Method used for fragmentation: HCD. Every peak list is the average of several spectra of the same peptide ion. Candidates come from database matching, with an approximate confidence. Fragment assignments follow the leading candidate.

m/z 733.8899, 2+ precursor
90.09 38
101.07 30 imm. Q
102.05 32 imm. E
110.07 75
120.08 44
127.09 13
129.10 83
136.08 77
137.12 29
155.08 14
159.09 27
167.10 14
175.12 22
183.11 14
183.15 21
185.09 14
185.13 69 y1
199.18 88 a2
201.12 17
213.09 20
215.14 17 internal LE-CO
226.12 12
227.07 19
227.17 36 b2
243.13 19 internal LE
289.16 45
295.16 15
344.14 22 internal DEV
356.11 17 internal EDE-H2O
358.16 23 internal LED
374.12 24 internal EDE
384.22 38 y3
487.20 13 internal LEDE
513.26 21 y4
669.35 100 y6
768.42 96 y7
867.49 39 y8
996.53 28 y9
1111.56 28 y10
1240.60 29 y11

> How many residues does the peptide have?
13 amino acid residues.

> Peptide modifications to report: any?
Yes; a heavy SILAC label on R13.

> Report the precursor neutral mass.
(m/z − 1.00728) × 2 = 1465.765 Da.

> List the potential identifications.
ILEDEVVGVEAQR[+10.0083] - 99%

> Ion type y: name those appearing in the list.
y1, y3, y4, y6, y7, y8, y9, y10 and y11.

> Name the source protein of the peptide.
Methionine synthase (metH, P13009), residues 963 to 975.

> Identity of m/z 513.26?
Peak at m/z 513.26, assigned y4: the last 4 residues (EAQR), charge 1+.

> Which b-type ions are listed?
b2.